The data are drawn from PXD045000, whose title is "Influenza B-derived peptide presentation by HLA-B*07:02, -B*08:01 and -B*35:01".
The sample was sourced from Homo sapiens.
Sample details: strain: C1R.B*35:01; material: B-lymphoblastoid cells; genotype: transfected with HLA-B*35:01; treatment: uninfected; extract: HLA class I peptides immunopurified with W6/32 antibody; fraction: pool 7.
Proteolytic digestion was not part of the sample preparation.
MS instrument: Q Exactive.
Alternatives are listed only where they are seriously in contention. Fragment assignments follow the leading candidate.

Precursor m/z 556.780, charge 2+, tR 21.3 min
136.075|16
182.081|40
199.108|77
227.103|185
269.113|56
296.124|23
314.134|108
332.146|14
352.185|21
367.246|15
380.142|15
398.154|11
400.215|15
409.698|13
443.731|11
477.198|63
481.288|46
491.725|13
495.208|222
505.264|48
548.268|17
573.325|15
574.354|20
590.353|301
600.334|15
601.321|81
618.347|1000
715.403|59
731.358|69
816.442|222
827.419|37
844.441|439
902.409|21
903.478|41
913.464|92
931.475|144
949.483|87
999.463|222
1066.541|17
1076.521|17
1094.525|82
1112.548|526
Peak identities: y(1)+ (182.08), y(2)+ (269.11), y(3)+ (398.15), y(4)+ (495.21), y(7)+ (902.41), y(8)+ (999.46), b(3)+ (367.25), b(4)+ (481.29), b(5)+ (618.35), b(6)+ (715.40), b(7)+ (844.44), b(8)+ (931.48), y(3)-H2O+ (380.14), y(4)-H2O+ (477.20), y(8)-NH3++ (491.73), b(5)-H2O+ (600.33), b(5)-NH3+ (601.32), b(7)-NH3+ (827.42), b(8)-H2O+ (913.46), a(5)+ (590.35), a(7)+ (816.44), a(8)+ (903.48), precursor-NH3++ (548.27), precursor+ (1112.55), int PE-CO (199.11), int PE (227.10), int PES-H2O (296.12), int PES (314.13), int PRNH (505.26), int PRNHPE (731.36), imm(Y) (136.08)
First choice: LPRNHPESY - 0.99
Modifications: none; Share of listed intensity explained: 93%; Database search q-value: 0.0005; Source protein: Glucosamine-6-phosphate deaminase 2 (GNPDA2, Q8TDQ7); Protein's organism: Homo sapiens; Residues whose order the peaks leave open: none